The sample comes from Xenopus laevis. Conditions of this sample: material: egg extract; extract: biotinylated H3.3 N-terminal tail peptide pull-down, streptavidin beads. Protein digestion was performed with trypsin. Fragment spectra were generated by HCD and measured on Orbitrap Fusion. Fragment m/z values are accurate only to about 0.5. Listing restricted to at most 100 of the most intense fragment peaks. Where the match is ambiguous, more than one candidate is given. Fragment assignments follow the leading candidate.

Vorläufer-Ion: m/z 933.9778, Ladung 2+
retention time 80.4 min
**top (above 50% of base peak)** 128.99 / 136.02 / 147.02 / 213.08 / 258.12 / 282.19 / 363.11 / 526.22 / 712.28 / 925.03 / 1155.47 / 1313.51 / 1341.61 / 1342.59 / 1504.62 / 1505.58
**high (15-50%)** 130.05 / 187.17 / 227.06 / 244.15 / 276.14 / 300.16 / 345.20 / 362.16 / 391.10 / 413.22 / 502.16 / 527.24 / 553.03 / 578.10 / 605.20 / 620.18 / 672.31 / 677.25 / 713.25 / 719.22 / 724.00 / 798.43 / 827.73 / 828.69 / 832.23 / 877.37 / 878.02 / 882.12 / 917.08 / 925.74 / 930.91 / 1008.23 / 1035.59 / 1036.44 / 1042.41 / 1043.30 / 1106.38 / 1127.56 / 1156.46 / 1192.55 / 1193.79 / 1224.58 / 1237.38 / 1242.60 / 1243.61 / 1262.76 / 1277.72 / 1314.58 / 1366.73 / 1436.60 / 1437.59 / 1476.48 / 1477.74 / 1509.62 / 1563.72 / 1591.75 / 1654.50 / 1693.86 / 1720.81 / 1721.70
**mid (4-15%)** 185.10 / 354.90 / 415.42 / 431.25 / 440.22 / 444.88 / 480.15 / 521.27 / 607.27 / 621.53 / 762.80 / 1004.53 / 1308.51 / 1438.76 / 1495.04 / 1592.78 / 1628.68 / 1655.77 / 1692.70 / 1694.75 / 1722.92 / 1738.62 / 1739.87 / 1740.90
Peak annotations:
147.02 → y1
276.14 → y2
363.11 → y3
526.22 → y4
712.28 → y6
1035.59 → y9
1262.76 → y11
1436.60 → y13
827.73 → y15^2
877.37 → y16^2
213.08 → b2
300.16 → b3
431.25 → b4
502.16 → b5
605.20 → b6
832.23 → b8
1042.41 → b10
1155.47 → b11
1242.60 → b12
1341.61 → b13
1504.62 → b14
1591.75 → b15
1720.81 → b16
128.99 → y1-H2O
258.12 → y2-H2O
345.20 → y3-H2O
607.27 → y5-H2O
1224.58 → b12-H2O
185.10 → a2
1127.56 → a11
1563.72 → a15
925.03 → prec-H2O^2
136.02 → immonium Y
527.24 → y4 13C
713.25 → y6 13C
1036.44 → y9 13C
1043.30 → b10 13C
1156.46 → b11 13C
1243.61 → b12 13C
1342.59 → b13 13C
1505.58 → b14 13C
1592.78 → b15 13C
1721.70 → b16 13C
Proposed sequence: (+42.01)-AVSMACARPLISVYSEK
Estimated probability: 99%
Formula: C81H135N21O25S2; Theoretical neutral mass: 1865.9379 Da; Mass error: +1.7 ppm; Matched intensity: 61%; Bond coverage: 14 of 16; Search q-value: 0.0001; Residues whose order the peaks leave open: A7-R8, P9-L10